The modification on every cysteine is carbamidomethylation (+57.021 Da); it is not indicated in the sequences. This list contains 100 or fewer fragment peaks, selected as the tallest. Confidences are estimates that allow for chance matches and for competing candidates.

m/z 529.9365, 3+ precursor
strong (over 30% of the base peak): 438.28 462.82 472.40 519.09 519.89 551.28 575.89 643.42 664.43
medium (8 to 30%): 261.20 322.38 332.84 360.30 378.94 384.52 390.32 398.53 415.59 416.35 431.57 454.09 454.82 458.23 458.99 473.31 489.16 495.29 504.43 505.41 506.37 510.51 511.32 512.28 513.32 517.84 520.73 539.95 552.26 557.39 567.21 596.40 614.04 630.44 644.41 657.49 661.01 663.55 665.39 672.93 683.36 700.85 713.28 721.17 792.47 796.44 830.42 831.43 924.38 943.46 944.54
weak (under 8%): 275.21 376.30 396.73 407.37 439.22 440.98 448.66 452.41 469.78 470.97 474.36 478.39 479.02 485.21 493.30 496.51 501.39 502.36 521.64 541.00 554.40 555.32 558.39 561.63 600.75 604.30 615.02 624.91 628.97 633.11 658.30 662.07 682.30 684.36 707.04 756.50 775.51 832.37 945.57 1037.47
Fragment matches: 275.21 is y3+, 438.28 is y4+, 551.28 is y5+, 664.43 is y6+, 332.84 is y6++, 792.47 is y7+, 396.73 is y7++, 478.39 is y8++, 796.44 is b6+, 924.38 is b7+, 462.82 is b7++, 1037.47 is b8+, 519.09 is b8++, 575.89 is b9++, 657.49 is b10++, 439.22 is y4+ iso1, 552.26 is y5+ iso1, 665.39 is y6+ iso1
Suggested sequence: NFHSFYQLLYGAK, probability 99%
Elemental formula: C77H106N18O19; Intensity explained: 30%; Bonds covered: 6 of 12; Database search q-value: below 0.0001; Order not shown by the fragments: N1-F5, G11-K13

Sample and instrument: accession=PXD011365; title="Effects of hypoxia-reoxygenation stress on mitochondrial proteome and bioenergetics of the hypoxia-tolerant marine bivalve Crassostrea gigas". The sample material stems from Magallana gigas. Sample details: material: gill mitochondria; extract: phosphoprotein-enriched mitochondrial proteins. Digestion was done with trypsin. The fragment scans are low resolution (about ±0.5 m/z).